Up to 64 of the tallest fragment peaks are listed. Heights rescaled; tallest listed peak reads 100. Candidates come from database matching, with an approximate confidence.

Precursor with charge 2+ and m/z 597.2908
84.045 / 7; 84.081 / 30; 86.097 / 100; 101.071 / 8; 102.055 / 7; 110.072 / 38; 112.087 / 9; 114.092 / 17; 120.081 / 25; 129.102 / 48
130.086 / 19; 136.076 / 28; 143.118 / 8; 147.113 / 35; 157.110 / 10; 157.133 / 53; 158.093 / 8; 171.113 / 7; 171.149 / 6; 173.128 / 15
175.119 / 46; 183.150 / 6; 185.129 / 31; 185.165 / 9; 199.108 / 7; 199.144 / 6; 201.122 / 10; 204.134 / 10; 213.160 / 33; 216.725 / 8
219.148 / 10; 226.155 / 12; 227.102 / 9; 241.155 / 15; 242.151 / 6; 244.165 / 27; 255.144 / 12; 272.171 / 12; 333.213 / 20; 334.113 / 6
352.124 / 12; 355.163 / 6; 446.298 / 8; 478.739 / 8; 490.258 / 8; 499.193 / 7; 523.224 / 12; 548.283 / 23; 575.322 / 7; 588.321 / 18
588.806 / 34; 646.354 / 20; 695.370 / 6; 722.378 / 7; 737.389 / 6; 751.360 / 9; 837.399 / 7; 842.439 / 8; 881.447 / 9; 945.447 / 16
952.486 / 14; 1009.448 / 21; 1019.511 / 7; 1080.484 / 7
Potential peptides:
- LAGDDM[Oxidation]EISVK | confident
Mods: oxidation on M6 | Molecular formula: C49H84N12O20S | Bonds covered: 8 of 10 | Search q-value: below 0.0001 | Source protein: Calpain-1 catalytic subunit (Capn1, O35350) | Organism: Mus musculus | Precursor neutral mass: 1192.567 Da | Order not shown by the fragments: M6-E7, S9-V10
Fragment annotation: 84.045 is E-H2O immonium; 84.081 is K-NH3 immonium; 86.097 is L/I immonium; 102.055 is E immonium; 129.102 is y1-H2O+; 130.086 is y1-NH3+; 147.113 is y1+; 157.133 is a2+; 185.129 is b2+; 242.151 is b3+; 333.213 is y3+; 446.298 is y4+; 722.378 is y6+; 837.399 is y7+; 945.447 is y9-CH4SO+; 1009.448 is y9+; 1080.484 is y10+

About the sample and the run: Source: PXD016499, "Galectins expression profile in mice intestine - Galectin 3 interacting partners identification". The sample was obtained from Mus musculus. Recorded for this sample: strain: C57BL/6; material: jejunum enterocytes. Digestion was done with trypsin. The method of fragmentation was HCD.